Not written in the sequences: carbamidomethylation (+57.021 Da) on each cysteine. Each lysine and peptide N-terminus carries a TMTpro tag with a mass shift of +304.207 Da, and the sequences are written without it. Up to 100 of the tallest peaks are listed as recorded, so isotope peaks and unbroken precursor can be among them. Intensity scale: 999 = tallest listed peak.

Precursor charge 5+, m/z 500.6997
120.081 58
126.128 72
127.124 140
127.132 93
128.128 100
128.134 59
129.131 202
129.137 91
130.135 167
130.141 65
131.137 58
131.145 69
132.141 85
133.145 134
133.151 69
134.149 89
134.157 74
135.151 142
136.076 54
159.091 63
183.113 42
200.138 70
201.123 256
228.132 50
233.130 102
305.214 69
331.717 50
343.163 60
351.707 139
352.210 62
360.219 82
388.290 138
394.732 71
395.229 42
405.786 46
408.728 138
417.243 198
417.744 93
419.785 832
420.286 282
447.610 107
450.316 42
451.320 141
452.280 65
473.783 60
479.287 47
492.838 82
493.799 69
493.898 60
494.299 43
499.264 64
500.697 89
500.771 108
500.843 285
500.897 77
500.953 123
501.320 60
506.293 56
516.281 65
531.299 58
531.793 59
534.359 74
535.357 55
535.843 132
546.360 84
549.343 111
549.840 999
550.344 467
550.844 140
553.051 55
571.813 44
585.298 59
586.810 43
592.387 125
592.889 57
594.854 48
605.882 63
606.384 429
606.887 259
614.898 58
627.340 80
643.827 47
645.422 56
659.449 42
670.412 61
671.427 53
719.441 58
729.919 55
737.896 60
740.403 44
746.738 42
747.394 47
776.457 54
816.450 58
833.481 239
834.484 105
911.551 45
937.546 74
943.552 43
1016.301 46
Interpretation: TKPYIQVDIGGGQT[Dehydrated]K
Chance of being right: 0.90
Formula: C95[13C]21H190N22[15N]6O31 | Theoretical neutral mass: 2498.4678 Da | Error: -2.3 ppm | Backbone bonds with an ion: 12 of 14 | Taxon: Homo sapiens | Precursor neutral mass: 2498.462 Da
Matched peaks: 451.320 (y1 +K) | 534.359 (y2 +T[Dehydrated]) | 331.717 (y3^2 +Q) | 719.441 (y4 +G) | 360.219 (y4^2) | 776.457 (y5 +G) | 833.481 (y6 +G) | 417.243 (y6^2) | 473.783 (y7^2 +I) | 531.299 (y8^2 +D) | 419.785 (b2^2 +TK) | 549.840 (b4^2 +PY) | 606.384 (b5^2 +I) | 670.412 (b6^2 +Q) | 351.707 (y4-NH3^2) | 816.450 (y6-NH3) | 408.728 (y6-NH3^2) | 500.697 (precursor^5) | 200.138 (int. QV-CO) | 228.132 (int. QV) | 343.163 (int. QVD) | 136.076 (immonium Y) | 305.214 (tag ion) | 126.128 (tag reporter) | 127.124 (tag reporter) | 127.132 (tag reporter) | 128.128 (tag reporter) | 128.134 (tag reporter) | 129.131 (tag reporter) | 129.137 (tag reporter) | 130.135 (tag reporter) | 130.141 (tag reporter) | 131.137 (tag reporter) | 131.145 (tag reporter) | 132.141 (tag reporter) | 133.145 (tag reporter) | 133.151 (tag reporter) | 134.149 (tag reporter) | 134.157 (tag reporter) | 135.151 (tag reporter) | 352.210 (y4-NH3^2 iso1) | 417.744 (y6^2 iso1) | 420.286 (b2^2 iso1) | 500.897 (precursor^5 iso1) | 535.357 (y2 iso1) | 550.344 (b4^2 iso1) | 550.844 (b4^2 iso2) | 606.887 (b5^2 iso1) | 834.484 (y6 iso1)

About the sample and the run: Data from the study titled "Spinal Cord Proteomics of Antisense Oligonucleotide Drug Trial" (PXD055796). The sample was sourced from Homo sapiens. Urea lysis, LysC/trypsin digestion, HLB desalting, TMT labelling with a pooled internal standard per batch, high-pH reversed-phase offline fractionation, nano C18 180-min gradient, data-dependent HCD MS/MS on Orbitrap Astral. Sample conditions: run type: fraction series; material: spinal cord tissue; extract: high-pH reversed-phase peptide fraction; fraction: 24. The proteins underwent trypsin digestion. Spectra from Orbitrap Astral, fragmentation method HCD.